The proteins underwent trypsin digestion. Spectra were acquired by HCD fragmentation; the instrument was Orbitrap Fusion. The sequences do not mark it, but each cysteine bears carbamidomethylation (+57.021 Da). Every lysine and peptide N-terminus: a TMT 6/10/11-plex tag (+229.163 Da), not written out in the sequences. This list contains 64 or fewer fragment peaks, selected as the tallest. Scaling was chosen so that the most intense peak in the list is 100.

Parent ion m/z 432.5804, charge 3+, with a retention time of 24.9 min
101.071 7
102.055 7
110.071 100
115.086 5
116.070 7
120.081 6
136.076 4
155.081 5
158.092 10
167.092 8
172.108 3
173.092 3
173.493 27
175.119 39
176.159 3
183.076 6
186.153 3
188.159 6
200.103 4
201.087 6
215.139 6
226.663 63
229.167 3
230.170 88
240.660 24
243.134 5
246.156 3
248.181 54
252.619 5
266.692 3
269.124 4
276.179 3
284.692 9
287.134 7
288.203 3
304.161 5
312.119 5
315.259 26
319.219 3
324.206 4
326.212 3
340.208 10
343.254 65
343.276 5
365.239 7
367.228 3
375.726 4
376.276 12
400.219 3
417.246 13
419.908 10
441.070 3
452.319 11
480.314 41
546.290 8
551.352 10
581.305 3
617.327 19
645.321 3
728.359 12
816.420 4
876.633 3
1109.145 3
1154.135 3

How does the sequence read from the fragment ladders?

The precursor is at m/z 432.5804, its charge is 3+, and its neutral mass is 1294.719 Da.

y ions in order from the C-terminus, measured from water plus a proton (19.018):
y1 175.119: +156.101 = R
y2 304.161: +129.042 = E
y3 417.246: +113.085 = L/I
y4 546.290: +129.044 = E
y5 617.327: +71.037 = A
y7 816.420: +199.093 = a gap, perhaps A + Q
From the final y ion to the whole peptide (MH+): 479.31 = a gap, perhaps H + L/I, after taking off the terminal +229.16

With a proton (1.007) as the starting point, the b ladder from the N-terminus reads:
b1 343.254: +342.247 = L/I with the terminal +229.16
b2 480.314: +137.060 = H
b3 551.352: +71.038 = A

Between the cleavages of b 551.352 and y 617.327, by the precursor mass: 128.05 = Q

For the matched peptide, LHAQAELER, the calculated mass is 1294.720 Da. Telling L from I takes more than these masses.

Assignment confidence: 0.99
Peak annotations:
- y1, 175.119
- y2, 304.161
- y3, 417.246
- y4, 546.290
- y5, 617.327
- y7, 816.420
- b1, 343.254
- b2, 480.314
- b2 2+, 240.660
- b3, 551.352
- b3 2+, 276.179
- b4 2+, 340.208
- b5 2+, 375.726
- y1-NH3, 158.092
- y2-NH3, 287.134
- y3-NH3, 400.219
- y6-NH3, 728.359
- a1, 315.259
- a2, 452.319
- int. AQ-CO, 172.108
- int. AE-CO, 173.092
- int. AE-H2O, 183.076
- int. AQ, 200.103
- int. AE, 201.087
- int. EL-CO, 215.139
- int. EL, 243.134
- Q immonium, 101.071
- E immonium, 102.055
- H immonium, 110.071
- tag ion, 230.170